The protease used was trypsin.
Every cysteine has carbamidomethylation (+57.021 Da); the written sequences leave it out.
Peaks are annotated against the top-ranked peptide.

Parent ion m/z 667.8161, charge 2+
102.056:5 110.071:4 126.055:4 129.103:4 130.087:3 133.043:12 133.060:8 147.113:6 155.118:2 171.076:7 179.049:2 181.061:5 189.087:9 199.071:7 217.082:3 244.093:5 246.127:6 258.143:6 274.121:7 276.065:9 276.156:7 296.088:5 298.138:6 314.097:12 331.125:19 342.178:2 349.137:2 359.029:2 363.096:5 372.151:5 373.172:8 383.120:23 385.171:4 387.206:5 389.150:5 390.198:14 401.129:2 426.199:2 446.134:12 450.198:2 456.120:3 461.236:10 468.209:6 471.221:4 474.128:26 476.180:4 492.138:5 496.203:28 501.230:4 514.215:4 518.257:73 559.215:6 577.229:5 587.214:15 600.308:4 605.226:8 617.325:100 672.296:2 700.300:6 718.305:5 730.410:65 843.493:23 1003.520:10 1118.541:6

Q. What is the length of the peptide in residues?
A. 12 residues.

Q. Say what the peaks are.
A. y1 (147.113) | y2 (276.156) | y3 (390.198) | y4 (461.236) | y5 (518.257) | y6 (617.325) | y7 (730.410) | y8 (843.493) | y9 (1003.520) | y10 (1118.541) | b2 (217.082) | b4 (492.138) | b5 (605.226) | b6 (718.305) | y1-H2O (129.103) | y1-NH3 (130.087) | y2-H2O (258.143) | y3-NH3 (373.172) | y5-NH3 (501.230) | b2-H2O (199.071) | b3-H2O (314.097) | b4-H2O (474.128) | b5-H2O (587.214) | b6-H2O (700.300) | a1 (102.056) | a2 (189.087) | a5 (577.229) | int(NE) (244.093) | int(CL-CO) (246.127) | int(CL) (274.121) | int(DC) (276.065) | int(VGAN) (342.178) | int(SDC) (363.096) | int(GANE) (372.151) | int(CLI) (387.206) | int(DCL) (389.150) | int(SDCL) (476.180) | imm(C(cam)) (133.043)

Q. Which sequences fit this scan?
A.
#1 ESDCLIVGANEK [99%]

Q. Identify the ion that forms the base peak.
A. m/z 617.325 is assigned as y6, that is, the last 6 residues (VGANEK), charge 1+.